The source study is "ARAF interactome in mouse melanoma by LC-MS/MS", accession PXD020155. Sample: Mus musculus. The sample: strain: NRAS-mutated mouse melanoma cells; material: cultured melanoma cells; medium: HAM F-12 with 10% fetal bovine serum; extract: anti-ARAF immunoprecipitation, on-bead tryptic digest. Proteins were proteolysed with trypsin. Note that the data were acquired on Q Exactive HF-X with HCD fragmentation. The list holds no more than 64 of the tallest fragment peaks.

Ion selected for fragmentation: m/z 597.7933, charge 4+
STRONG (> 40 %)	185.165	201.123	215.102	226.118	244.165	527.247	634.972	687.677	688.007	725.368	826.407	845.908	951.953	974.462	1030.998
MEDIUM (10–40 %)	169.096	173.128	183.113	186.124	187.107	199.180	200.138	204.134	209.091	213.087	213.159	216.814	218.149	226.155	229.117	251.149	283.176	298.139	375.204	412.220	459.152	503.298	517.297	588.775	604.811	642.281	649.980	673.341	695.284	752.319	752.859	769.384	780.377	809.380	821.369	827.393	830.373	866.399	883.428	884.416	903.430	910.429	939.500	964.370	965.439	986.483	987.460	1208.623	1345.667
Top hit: VDISAPDMDVHGPDWHLKMPK, 99%
PTMs: none | Elemental formula: C106H162N28O31S2 | Calculated monoisotopic mass: 2387.1402 Da | Matched intensity: 36% | Bond coverage: 12 of 20 | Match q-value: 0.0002 | Stretches of unproven order: V1-D2, D9-V10, G12-L17, P20-K21
Annotation: 634.972 = y16 3+, 244.165 = y2, 951.953 = y16 2+, 725.368 = y19 3+, 215.102 = b2, 1030.998 = y18 2+, 845.908 = y14 2+, 459.152 = internal PDMD, 187.107 = a2, 903.430 = y15 2+, 673.341 = y11 2+, 1208.623 = y10, 226.155 = y2-H2O, 375.204 = y3, 604.811 = y10 2+, 780.377 = y13 2+, 1345.667 = y11, 987.460 = y17 2+, 503.298 = y4